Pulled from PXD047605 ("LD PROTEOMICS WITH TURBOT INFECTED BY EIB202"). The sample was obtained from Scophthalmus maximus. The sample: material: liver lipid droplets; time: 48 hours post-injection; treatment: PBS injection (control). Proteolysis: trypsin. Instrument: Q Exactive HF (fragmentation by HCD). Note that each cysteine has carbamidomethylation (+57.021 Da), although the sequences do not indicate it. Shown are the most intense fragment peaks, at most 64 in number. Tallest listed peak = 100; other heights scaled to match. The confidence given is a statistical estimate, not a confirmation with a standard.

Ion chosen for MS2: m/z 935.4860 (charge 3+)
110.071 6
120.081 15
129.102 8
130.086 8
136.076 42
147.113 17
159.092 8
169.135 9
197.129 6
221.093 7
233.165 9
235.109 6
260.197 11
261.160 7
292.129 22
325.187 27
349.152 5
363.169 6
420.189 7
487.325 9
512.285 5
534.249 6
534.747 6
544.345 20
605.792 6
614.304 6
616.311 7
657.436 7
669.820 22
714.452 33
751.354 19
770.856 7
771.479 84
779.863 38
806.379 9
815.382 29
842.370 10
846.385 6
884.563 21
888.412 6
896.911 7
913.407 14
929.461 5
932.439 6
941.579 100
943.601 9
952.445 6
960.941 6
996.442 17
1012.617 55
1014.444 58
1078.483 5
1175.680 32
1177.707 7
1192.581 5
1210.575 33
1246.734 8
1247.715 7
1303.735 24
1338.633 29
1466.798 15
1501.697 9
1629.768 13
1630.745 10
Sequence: FLAEDHEATPVQYGAYAGIGGIGNIIK - 90%
PTMs: none
Calculated monoisotopic mass: 2803.4181 Da
Matched intensity: 90%
Cleavages seen: 19 of 26
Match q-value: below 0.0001
Labelled peaks:
y1	147.113
y2	260.197
y4	487.325
y5	544.345
y6	657.436
y7	714.452
y8	771.479
y9	884.563
y10	941.579
y11	1012.617
y12	1175.680
y14	1303.735
y15	1466.798
b2	261.160
b7	842.370
b8	913.407
b9	1014.444
b11	1210.575
b11 2+	605.792
b12	1338.633
b12 2+	669.820
b13	1501.697
b13 2+	751.354
b14 2+	779.863
b15	1629.768
b15 2+	815.382
b16 2+	896.911
b17 2+	932.439
b18 2+	960.941
y1-H2O	129.102
y1-NH3	130.086
b9-H2O	996.442
b14-H2O 2+	770.856
b15-H2O 2+	806.379
a2	233.165
int. PV-CO	169.135
int. PV	197.129
int. YG	221.093
int. AY	235.109
int. QY	292.129
int. PVQ	325.187
int. QYG	349.152
int. GAYA	363.169
int. QYGA	420.189
int. PVQYGA	616.311
immonium H	110.071
immonium F	120.081
immonium Y	136.076